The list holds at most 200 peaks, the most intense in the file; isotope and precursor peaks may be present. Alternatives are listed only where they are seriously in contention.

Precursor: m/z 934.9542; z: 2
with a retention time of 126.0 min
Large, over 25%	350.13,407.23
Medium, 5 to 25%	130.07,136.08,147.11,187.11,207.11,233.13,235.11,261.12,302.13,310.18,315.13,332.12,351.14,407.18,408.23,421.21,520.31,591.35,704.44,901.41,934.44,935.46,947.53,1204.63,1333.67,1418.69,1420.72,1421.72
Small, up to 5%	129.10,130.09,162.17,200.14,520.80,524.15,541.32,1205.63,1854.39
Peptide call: FSDVSEEQGWIAIPYK
Probability correct: 99%
Monoisotopic mass: 1867.8992 Da
Bonds covered: 12 of 15
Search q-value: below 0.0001
Neutral mass: 1867.894 Da
Residues the ladder does not order: F1-S2, E7-Q8, G9-W10
Annotated peaks:
  147.11 y1
  310.18 y2
  407.23 y3
  520.31 y4
  591.35 y5
  704.44 y6
  947.53 y8
  1204.63 y10
  1333.67 y11
  1420.72 y12
  235.11 b2
  350.13 b3
  129.10 y1-H2O
  130.09 y1-NH3
  332.12 b3-H2O
  207.11 a2
  187.11 internal VS
  233.13 internal PY-CO
  261.12 internal PY
  302.13 internal SDV
  315.13 internal EQG
  136.08 imm. Y
  351.14 b3 M+1
  408.23 y3 M+1
  1205.63 y10 M+1
  1421.72 y12 M+1

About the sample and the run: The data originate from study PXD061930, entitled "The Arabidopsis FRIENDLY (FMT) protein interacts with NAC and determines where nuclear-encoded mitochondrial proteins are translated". Taxonomy: Arabidopsis thaliana. Conditions of this sample: material: seedlings; time: 8 days growth, 6 h biotin labelling; medium: liquid medium; extract: streptavidin-purified biotinylated proteins, on-bead trypsin digest. The proteins were cleaved with trypsin. The mass spectrometer used for acquisition was Q Exactive Plus.